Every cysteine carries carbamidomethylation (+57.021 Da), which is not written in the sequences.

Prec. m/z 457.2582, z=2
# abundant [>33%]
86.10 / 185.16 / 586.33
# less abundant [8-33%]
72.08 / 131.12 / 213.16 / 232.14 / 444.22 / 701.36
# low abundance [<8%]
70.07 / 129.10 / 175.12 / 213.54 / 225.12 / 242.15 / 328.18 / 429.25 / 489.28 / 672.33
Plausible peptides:
1. LVDPGSGIR (50%)
2. IVDPGSGIR (50%)
I/L variants: identical fragment masses.
Labelled peaks (top candidate): 175.12 y1, 489.28 y5, 586.33 y6, 701.36 y7, 213.16 b2, 328.18 b3, 185.16 a2, 70.07 imm P, 72.08 imm V, 86.10 imm L/I

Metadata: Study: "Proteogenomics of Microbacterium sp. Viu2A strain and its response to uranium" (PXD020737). The sample is from Microbacterium sp. Shotgun proteomics of the bacterium Microbacterium sp. Viu2A exposed to 10 µM uranyl nitrate versus an unexposed control. Cells were sampled 30 min, 4 h and 24 h after exposure, and proteins were identified against a database derived from the strain's complete genome. Proteins were subjected to digestion with trypsin. Analysis was carried out on Q Exactive HF.